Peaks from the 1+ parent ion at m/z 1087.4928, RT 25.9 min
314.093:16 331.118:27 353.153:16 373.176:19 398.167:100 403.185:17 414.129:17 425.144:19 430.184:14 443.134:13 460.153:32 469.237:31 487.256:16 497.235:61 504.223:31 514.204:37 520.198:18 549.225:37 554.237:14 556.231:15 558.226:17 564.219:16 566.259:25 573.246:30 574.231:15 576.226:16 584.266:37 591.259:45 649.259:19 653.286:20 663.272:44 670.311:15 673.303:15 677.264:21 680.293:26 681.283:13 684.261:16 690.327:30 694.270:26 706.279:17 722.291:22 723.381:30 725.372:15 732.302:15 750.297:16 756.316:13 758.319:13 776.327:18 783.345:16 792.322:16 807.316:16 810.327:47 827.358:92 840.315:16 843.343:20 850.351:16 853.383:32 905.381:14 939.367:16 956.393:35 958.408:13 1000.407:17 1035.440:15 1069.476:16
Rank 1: AYYVSNEEL
Conf.: very strong, 99%
PTMs: none; Monoisotopic mass: 1086.4870 Da; Error: -1.3 ppm; Matched intensity: 48%; Bonds covered: 6 of 8; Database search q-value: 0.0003; Protein: Elongation factor 1-gamma (EEF1G, P26641); Organism: Homo sapiens
Matched peaks:
331.118  internal-SNE
398.167  b3
430.184  internal-VSNE
469.237  a4
497.235  b4
504.223  y4
566.259  b5-H2O
573.246  y5-H2O
574.231  y5-NH3
584.266  b5
591.259  y5
673.303  y6-NH3
680.293  b6-H2O
681.283  b6-NH3
690.327  y6
810.327  b7-NH3
827.358  b7
853.383  y7
939.367  b8-NH3
956.393  b8
1069.476  prec-H2O

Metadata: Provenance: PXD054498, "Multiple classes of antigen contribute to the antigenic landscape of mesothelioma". organism=Homo sapiens. Sample details: material: pleural effusion cells; clinical group: epithelioid malignant pleural mesothelioma; extract: HLA class I peptides (W6/32 immunoprecipitation). Digestion protocol: none (no protease). These spectra were measured on Bruker Daltonics timsTOF series.